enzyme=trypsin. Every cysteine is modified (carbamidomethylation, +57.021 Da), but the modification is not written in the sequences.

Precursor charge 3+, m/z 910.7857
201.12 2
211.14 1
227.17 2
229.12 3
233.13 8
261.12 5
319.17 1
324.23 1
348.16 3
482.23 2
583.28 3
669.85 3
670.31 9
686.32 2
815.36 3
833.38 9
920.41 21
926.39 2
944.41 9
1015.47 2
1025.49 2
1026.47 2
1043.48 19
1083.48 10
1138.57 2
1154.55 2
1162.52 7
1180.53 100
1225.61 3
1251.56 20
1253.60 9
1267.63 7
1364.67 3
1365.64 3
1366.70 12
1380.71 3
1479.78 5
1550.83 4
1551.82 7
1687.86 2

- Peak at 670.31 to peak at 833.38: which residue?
  The separation is 163.07, consistent with tyrosine (Y) at residue mass 163.06.

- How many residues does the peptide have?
  Residues: 24.

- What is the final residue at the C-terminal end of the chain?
  Serine, S.

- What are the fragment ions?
  1180.53 = y10+, 920.41 = y8+, 1251.56 = y11+, 1043.48 = b9+, 1366.70 = b12+, 1083.48 = y9+, 1253.60 = b11+, 670.31 = y6+, 944.41 = b8+, 833.38 = y7+, 233.13 = PY-CO internal, 1162.52 = y10-H2O+, 1551.82 = b14+ isotope, 261.12 = PY internal, 1479.78 = b13+, 1550.83 = b14+, 229.12 = b2+, 583.28 = y5+, 348.16 = PYS internal, 1225.61 = a11+, 815.36 = y7-H2O+, 201.12 = a2+, 1687.86 = y15+, 227.17 = LL internal, 926.39 = b8-H2O+, 482.23 = y4+, 319.17 = y3+, 324.23 = PLL internal, 211.14 = PL internal

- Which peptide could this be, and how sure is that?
  * VEEGQTYHVPLLLAPYSYSTYRGS | 0.99